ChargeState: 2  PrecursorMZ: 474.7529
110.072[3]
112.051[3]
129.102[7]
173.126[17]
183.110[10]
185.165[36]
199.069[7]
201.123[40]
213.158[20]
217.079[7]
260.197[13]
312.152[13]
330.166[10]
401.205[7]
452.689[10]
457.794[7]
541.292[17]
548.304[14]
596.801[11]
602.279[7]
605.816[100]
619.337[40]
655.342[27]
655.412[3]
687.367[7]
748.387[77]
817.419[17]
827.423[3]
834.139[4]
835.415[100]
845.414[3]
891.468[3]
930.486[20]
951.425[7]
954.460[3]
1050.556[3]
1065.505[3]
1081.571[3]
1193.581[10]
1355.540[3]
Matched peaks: 548.304 y5 | 619.337 y6 +A | 748.387 y7 +E | 835.415 y8 +S | 201.123 b2 +LS | 330.166 b3 +E | 401.205 b4 +A | 602.279 b6 +SN | 129.102 y1-H2O | 183.110 b2-H2O | 312.152 b3-H2O | 173.126 a2
Peptide: LSEASNLSK
Match confidence: 98%
Alternative assignments: none in contention
Mods: none
Monoisotopic mass: 947.4924 Da
Precursor mass error: -1.2 ppm
Explained intensity: 49%
Bond coverage: 5 of 8

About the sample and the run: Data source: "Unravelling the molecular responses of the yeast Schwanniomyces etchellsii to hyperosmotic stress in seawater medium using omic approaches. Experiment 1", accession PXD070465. Recorded for this sample: organism: Schwanniomyces etchellsii; strain: CECT 11406; material: yeast cells. The peptides come from proteins digested with trypsin. Instrument | TripleTOF 6600+.